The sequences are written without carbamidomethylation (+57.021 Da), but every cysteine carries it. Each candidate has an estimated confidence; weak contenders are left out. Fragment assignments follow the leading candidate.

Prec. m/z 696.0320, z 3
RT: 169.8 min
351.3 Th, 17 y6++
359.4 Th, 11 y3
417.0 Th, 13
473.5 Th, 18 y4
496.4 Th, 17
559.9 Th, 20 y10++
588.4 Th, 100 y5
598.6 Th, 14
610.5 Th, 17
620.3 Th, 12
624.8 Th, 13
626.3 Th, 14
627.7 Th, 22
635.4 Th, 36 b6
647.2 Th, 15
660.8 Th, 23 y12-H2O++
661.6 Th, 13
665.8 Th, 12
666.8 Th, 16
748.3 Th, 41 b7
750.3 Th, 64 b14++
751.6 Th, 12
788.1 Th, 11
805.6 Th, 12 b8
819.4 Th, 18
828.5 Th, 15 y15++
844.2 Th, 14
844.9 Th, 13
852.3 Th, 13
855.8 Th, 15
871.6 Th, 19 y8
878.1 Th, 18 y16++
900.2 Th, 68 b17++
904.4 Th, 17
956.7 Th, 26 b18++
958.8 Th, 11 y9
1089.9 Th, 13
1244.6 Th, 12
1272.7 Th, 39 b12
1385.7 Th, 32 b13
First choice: LAFVGFLGYCSGLIDNAIR, very strong, 99%
Modifications: only the fixed ones
Error: +1.2 ppm
Share of listed intensity explained: 64%
Cleavages seen: 15 of 18

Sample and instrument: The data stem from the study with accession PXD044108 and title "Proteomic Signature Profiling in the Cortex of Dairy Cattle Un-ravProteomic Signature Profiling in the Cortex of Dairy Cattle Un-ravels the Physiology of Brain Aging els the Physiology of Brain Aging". Origin (species): Bos taurus. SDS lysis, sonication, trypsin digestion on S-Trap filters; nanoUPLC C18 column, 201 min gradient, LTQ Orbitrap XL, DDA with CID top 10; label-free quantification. Sample conditions: material: brain cortex; health: healthy; treatment: aged (16-24 years). Proteins were digested with trypsin. MS/MS fragmentation: CID. Fragment tolerance: 0.5 m/z.